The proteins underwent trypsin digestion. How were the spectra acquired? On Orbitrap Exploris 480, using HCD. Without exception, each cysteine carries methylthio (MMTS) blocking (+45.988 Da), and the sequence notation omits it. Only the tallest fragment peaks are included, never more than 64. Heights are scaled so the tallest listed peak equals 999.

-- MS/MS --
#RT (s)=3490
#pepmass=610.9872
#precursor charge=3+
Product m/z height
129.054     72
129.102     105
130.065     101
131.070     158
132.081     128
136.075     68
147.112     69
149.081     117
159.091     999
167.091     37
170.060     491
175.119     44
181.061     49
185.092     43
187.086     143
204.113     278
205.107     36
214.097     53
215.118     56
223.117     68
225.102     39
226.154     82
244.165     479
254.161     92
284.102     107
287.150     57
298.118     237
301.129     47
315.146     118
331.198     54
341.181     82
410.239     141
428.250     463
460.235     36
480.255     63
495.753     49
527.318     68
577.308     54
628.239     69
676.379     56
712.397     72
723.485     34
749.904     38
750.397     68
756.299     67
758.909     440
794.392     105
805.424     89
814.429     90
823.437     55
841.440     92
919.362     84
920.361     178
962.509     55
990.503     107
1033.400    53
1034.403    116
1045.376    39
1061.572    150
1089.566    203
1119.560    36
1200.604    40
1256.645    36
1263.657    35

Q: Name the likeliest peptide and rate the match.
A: WQPRPEPVENAVPSPK - near certain, 99%

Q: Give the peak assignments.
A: {"129.10": "y1-H2O+", "147.11": "y1+", "159.09": "immonium W", "185.09": "int. PS", "226.15": "y2-H2O+", "244.17": "y2+", "254.16": "int. PR", "287.15": "a2+", "298.12": "b2-NH3+", "315.15": "b2+", "331.20": "y3+", "410.24": "y4-H2O+", "428.25": "y4+", "480.26": "int. PRPE", "527.32": "y5+", "577.31": "int. PRPEP", "676.38": "int. PRPEPV", "712.40": "y7+", "749.90": "y14-H2O++", "750.40": "y14-NH3++", "758.91": "y14++", "794.39": "b6+", "814.43": "y15-NH3++", "823.44": "y8-H2O+", "841.44": "y8+", "1119.56": "b9+", "1263.66": "y12+"}